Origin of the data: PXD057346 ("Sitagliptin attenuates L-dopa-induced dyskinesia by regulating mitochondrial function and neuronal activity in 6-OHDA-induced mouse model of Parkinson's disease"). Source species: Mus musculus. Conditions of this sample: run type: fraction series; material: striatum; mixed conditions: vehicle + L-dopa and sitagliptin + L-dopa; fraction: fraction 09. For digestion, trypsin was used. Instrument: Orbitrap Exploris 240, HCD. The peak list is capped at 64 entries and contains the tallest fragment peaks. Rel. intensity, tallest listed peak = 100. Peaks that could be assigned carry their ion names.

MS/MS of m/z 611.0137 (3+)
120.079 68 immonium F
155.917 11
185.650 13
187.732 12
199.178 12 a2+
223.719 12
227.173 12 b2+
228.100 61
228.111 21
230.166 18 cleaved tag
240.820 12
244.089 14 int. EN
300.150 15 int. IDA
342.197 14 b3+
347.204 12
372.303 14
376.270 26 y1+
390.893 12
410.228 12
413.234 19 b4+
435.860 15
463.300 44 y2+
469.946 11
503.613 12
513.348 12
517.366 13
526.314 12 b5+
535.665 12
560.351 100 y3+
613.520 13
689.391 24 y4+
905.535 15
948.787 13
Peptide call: LIDALIENFLEPSK(tmt)
Probability: 0.99
Other contenders: n/a
Chemical formula: C82[13C]4H140N17[15N]O25; Monoisotopic mass: 1830.0342 Da; Error: -8.1 ppm; Matched intensity: 55%; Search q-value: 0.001; Protein: Glucose 1,6-bisphosphate synthase (Pgm2l1, Q8CAA7); Protein's organism: Mus musculus; Order taken from the database: I6-L10